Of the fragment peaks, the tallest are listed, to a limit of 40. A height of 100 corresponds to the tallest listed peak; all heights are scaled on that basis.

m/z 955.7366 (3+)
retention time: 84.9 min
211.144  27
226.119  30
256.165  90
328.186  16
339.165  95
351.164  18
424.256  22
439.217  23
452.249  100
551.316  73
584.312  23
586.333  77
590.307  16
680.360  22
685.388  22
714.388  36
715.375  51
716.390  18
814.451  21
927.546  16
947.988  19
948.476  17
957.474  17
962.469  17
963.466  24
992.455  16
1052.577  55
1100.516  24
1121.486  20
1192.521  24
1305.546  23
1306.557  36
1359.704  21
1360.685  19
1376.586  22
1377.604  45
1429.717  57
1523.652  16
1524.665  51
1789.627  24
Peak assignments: 590.31 [y5], 1100.52 [y9], 685.39 [y6-H2O]
Peptide call: TQTDFNDMEDDDPQISYM[Oxidation]ISAWAR
Conf.: 60%
Lower-ranked matches: anything else (confidence 40%)
Measured neutral mass: 2864.188 Da

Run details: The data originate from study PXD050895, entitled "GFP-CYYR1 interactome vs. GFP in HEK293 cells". The biological source of the sample is Homo sapiens. The enzyme used for digestion was trypsin. The instrument in this experiment was Q Exactive HF-X; ions were fragmented by HCD.